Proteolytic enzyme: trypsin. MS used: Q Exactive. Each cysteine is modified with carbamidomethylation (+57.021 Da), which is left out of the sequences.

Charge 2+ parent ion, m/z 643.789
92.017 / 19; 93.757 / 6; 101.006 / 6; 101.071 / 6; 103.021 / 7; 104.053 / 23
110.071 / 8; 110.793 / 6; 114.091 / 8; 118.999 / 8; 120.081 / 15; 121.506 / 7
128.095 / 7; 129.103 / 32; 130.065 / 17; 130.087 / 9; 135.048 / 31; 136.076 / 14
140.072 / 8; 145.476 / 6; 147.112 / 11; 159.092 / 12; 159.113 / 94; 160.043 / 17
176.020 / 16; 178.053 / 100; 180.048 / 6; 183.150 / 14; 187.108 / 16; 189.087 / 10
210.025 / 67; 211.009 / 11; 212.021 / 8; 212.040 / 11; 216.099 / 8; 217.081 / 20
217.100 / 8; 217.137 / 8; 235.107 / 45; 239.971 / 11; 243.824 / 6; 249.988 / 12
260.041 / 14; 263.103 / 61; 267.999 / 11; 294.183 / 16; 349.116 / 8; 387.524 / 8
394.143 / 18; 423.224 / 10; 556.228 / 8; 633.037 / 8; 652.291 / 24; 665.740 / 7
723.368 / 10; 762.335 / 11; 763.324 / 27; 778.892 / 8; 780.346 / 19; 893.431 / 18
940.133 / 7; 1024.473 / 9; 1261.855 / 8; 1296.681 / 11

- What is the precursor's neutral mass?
  1285.563 Da, found by subtracting 1.00728 from the m/z and multiplying the difference by 2.

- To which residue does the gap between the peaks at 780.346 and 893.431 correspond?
  The gap comes to 113.085. The residue that fits is leucine or isoleucine (L/I), residue mass 113.084.

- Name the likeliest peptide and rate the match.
  DFMIQGGDFEK
Assignment confidence: 0.99

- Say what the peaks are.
  m/z 263.103: b2
m/z 235.107: a2
m/z 129.103: y1-H2O
m/z 763.324: y7-NH3
m/z 652.291: y6
m/z 104.053: M immonium
m/z 780.346: y7
m/z 394.143: b3
m/z 893.431: y8
m/z 120.081: F immonium
m/z 147.112: y1
m/z 762.335: y7-H2O
m/z 423.224: y3
m/z 130.087: y1-NH3
m/z 1024.473: y9
m/z 101.071: Q immonium

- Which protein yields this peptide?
  Photosynthetic NDH subunit of lumenal location 5, chloroplastic (PNSL5, Q9ASS6), residues 148 to 158.

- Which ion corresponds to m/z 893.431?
  The identity of the m/z 893.431 peak is y8: the last 8 residues (IQGGDFEK), charge 1+.

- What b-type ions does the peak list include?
  b2 and b3.

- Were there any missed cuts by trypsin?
  None were missed.